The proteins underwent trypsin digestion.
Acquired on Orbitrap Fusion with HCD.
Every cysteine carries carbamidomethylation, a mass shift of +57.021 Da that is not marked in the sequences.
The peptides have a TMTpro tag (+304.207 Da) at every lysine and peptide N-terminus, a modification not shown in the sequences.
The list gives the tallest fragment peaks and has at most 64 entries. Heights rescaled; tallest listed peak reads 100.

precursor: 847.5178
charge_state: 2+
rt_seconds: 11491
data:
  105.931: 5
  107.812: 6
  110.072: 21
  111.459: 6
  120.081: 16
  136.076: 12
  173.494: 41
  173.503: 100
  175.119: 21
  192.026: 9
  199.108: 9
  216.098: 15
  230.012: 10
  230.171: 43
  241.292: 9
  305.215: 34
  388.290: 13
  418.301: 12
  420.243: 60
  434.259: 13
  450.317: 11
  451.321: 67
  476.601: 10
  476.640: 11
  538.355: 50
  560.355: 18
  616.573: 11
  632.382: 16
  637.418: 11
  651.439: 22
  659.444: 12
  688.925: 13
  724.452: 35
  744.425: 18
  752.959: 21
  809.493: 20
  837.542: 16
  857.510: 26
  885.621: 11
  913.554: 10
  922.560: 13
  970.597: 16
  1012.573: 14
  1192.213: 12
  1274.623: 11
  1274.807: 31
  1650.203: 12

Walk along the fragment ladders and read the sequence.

With a charge of 2+, the precursor at m/z 847.5178 amounts to 1693.021 Da as a neutral molecule.

y series, read from the C-terminus, starting from water plus a proton (19.018):
y1 451.321: +432.303 = K(+304.21)
y2 538.355: +87.034 = S
y3 637.418: +99.063 = V
y4 724.452: +87.034 = S
y5 837.542: +113.090 = L/I
y? 1274.807: +437.265 = an unresolved gap
The last y ion falls 419.22 short of MH+, which corresponds to D with the terminal +304.21

From a start of one proton (1.007), the b ions read from the N-terminal end:
b1 420.243: +419.236 = D with the terminal +304.21
b? 744.425: +324.182 = an unresolved gap
b? 857.510: +113.085 = L/I
b? 970.597: +113.087 = L/I

What the steps support is D(324.182 Da)LLSVSK; they leave the rest open. I and L are not distinguished.

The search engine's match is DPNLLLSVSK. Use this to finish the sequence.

The gap of 324.182 is PNL, calculated 324.180.
Whole peptide: calculated 1693.027 Da, measured 1693.021.

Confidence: confident
Peaks accounted for:
* 451.321 = y1
* 538.355 = y2
* 637.418 = y3
* 724.452 = y4
* 837.542 = y5
* 1274.807 = y9
* 420.243 = b1
* 744.425 = b4
* 857.510 = b5
* 970.597 = b6
* 305.215 = cleaved tag